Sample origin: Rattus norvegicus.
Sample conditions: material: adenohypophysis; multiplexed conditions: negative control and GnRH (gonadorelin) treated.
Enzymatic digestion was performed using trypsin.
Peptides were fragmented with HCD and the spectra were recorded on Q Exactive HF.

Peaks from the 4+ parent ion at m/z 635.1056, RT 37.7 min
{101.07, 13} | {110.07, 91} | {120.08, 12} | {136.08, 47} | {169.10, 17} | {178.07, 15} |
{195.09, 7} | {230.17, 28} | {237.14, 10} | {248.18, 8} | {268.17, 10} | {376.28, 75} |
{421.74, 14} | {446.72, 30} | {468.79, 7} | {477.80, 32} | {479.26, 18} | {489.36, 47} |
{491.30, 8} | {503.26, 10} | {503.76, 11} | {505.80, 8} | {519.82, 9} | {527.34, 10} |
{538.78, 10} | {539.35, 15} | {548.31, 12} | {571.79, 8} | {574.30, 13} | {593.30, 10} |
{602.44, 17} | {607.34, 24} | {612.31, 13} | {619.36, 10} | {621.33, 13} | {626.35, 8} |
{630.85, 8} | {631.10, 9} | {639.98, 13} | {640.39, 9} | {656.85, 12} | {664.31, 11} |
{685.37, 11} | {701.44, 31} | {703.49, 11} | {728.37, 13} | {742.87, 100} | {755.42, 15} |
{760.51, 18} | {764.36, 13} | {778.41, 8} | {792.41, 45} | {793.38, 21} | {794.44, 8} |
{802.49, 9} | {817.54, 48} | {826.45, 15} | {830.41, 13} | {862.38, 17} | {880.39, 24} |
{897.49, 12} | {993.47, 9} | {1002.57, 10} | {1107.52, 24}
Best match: [TMT6plex]-IMRPDDANVAGN[Deamidated]VHGGTILK[TMT6plex] (almost certain, 98%)
Mods: a TMT 6/10/11-plex tag on the N-terminus, deamidation on N12 and a TMT 6/10/11-plex tag on K20; Molecular formula: C104[13C]8H187N29[15N]2O33S; Explained intensity: 55%; Bonds covered: 14 of 19; Protein: Cytosolic acyl coenzyme A thioester hydrolase (Acot7, Q64559); Measured neutral mass: 2536.393 Da; Stretches of unproven order: I1-D5, A7-N8
Interpreted peaks: y1 at 376.28, y2 at 489.36, y3 at 602.44, y4 at 703.49, y5 at 760.51, y6 at 817.54, y7²⁺ at 477.80, y8²⁺ at 527.34, b5²⁺ at 421.74, b6²⁺ at 479.26, b8²⁺ at 571.79, b9²⁺ at 621.33, b10²⁺ at 656.85, b11²⁺ at 685.37, b12²⁺ at 742.87, b13²⁺ at 792.41, b14³⁺ at 574.30, b15³⁺ at 593.30, b16³⁺ at 612.31, y7-H2O²⁺ at 468.79, prec-NH3⁴⁺ at 630.85, HG internal at 195.09, VH internal at 237.14, immonium H at 110.07, cleaved tag at 230.17, prec-NH3⁴⁺ M+1 at 631.10